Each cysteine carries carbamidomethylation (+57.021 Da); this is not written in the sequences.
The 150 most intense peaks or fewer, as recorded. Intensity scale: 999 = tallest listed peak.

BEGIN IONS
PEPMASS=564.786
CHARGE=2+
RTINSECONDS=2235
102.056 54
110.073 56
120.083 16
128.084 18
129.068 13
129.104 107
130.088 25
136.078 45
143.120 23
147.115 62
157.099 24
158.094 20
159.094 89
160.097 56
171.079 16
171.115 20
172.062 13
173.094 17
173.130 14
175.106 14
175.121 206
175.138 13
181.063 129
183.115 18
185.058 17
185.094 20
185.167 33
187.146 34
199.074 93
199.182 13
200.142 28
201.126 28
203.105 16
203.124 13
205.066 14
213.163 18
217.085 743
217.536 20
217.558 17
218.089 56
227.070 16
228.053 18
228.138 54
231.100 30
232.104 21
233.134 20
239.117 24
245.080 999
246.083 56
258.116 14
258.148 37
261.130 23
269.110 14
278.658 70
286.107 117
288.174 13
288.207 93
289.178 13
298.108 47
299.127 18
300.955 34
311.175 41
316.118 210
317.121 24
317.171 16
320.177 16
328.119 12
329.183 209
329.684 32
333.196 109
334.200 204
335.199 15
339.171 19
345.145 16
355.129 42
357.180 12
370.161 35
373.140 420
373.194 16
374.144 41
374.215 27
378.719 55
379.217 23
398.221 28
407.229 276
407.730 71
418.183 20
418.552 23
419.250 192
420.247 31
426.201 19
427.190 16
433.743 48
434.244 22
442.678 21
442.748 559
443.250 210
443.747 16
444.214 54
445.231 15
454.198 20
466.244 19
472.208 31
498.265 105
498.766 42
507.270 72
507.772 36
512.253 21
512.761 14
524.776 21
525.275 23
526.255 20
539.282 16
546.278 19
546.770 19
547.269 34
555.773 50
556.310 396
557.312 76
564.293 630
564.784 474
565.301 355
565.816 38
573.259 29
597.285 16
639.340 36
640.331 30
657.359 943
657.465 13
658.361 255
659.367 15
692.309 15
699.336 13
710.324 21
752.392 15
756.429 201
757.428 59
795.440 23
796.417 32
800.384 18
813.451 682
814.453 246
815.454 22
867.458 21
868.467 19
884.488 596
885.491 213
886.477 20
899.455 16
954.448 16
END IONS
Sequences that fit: {"DEAGVTHMLR": "99%"}
Explained intensity: 75%; From protein: tRNA-specific 2-thiouridylase MnmA (mnmA, A0AAW9K9J1); Protein positions: 140-149; Species: Carnobacterium maltaromaticum; Observed mass: 1127.557 Da
Matched peaks: {"175.12": "y1", "288.21": "y2", "419.25": "y3", "556.31": "y4", "657.36": "y5", "329.18": "y5++", "756.43": "y6", "378.72": "y6++", "813.45": "y7", "407.23": "y7++", "884.49": "y8", "442.75": "y8++", "507.27": "y9++", "245.08": "b2", "316.12": "b3", "373.14": "b4", "472.21": "b5", "573.26": "b6", "710.32": "b7", "954.45": "b9", "158.09": "y1-NH3", "539.28": "y4-NH3", "640.33": "y5-NH3", "320.18": "y5-H2O++", "795.44": "y7-H2O", "796.42": "y7-NH3", "398.22": "y7-H2O++", "867.46": "y8-NH3", "433.74": "y8-H2O++", "498.27": "y9-H2O++", "227.07": "b2-H2O", "298.11": "b3-H2O", "355.13": "b4-H2O", "454.20": "b5-H2O", "692.31": "b7-H2O", "217.09": "a2", "345.15": "a4", "444.21": "a5", "564.78": "precursor++", "129.07": "int(AG)", "129.10": "int(GV-CO)", "157.10": "int(GV)", "173.13": "int(VT-CO)", "183.12": "int(VT-H2O)", "201.13": "int(VT)", "228.14": "int(AGV)", "239.12": "int(TH)", "258.15": "int(GVT)", "269.11": "int(HM)", "357.18": "int(EAGV)", "370.16": "int(THM)", "102.06": "imm. E", "110.07": "imm. H", "218.09": "a2 isotope", "246.08": "b2 isotope", "317.12": "b3 isotope", "329.68": "y5++ isotope", "374.14": "b4 isotope", "379.22": "y6++ isotope", "407.73": "y7++ isotope", "434.24": "y8-H2O++ isotope", "443.25": "y8++ isotope", "443.75": "y8++ 2nd isotope", "498.77": "y9-H2O++ isotope", "507.77": "y9++ isotope", "557.31": "y4 isotope", "658.36": "y5 isotope", "659.37": "y5 2nd isotope", "757.43": "y6 isotope", "814.45": "y7 isotope", "815.45": "y7 2nd isotope", "868.47": "y8-NH3 isotope", "885.49": "y8 isotope"}

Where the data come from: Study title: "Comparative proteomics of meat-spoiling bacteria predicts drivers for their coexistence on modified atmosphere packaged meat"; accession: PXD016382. Sample conditions: material: bacterial cells; medium: meat simulation medium; time: exponential growth phase. The proteins were cleaved with trypsin. Spectra from Q Exactive HF-X, fragmentation method HCD.